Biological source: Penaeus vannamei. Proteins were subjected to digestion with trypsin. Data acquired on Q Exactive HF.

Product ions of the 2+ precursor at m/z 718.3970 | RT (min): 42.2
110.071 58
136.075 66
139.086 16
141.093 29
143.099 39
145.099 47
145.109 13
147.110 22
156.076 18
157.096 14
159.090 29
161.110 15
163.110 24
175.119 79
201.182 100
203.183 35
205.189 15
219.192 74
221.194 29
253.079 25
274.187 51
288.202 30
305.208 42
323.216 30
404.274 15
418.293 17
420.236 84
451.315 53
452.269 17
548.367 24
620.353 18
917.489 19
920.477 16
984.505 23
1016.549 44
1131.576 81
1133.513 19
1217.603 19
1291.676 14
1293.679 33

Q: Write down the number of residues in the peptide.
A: Number of residues: 9.

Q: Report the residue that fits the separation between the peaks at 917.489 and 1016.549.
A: For a gap of 99.060, the match is valine (V), with residue mass 99.068.

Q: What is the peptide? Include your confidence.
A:
#1 [+304.2054]-N[+0.9840]VTWNLEVR 0.99

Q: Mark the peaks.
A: 159.090 (Imm-W), 175.119 (y1), 274.187 (y2), 420.236 (b1), 620.353 (b3), 917.489 (y7), 920.477 (b5), 1016.549 (y8)

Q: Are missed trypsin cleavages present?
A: None present.

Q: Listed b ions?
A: b1, b3 and b5.

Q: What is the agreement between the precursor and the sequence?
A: Using the theoretical m/z of 718.3960, one obtains an error of +1.4 ppm.

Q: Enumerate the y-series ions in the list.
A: y1, y2, y7 and y8.